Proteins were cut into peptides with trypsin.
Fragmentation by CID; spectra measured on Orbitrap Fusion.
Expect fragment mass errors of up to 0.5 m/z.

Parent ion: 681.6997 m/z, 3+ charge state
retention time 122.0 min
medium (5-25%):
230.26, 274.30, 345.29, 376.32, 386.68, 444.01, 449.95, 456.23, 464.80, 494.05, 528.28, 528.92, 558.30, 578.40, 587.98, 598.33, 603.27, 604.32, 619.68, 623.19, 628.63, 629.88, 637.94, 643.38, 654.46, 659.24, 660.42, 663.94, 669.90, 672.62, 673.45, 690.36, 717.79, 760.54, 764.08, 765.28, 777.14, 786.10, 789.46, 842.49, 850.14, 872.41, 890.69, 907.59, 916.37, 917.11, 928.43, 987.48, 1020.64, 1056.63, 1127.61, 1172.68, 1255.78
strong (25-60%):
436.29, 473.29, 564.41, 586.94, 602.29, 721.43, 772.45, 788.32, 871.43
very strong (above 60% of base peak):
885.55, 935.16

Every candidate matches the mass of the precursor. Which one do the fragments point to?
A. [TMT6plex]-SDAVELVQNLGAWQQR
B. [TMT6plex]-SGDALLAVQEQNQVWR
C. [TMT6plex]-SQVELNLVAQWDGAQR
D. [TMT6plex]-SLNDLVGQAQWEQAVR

D = [TMT6plex]-SLNDLVGQAQWEQAVR. How many b and y ions match? 2 for A, 4 for B, 2 for C and 18 for D.

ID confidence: 0.99
Fragment annotation: 274.30 y2; 345.29 y3; 436.29 b6++; 456.23 y4-NH3; 473.29 y4; 528.92 b8++; 558.30 y9++; 564.41 b9++; 586.94 y10++; 602.29 y5; 603.27 y5 isotope; 659.24 b4; 660.42 b4 isotope; 721.43 b11++; 772.45 b5; 786.10 b12++; 788.32 y6; 789.46 y6 isotope; 850.14 b13++; 871.43 b6; 872.41 b6 isotope; 885.55 b14++; 916.37 y7; 928.43 b7; 935.16 b15++; 987.48 y8; 1056.63 b8; 1127.61 b9; 1172.68 y10; 1255.78 b10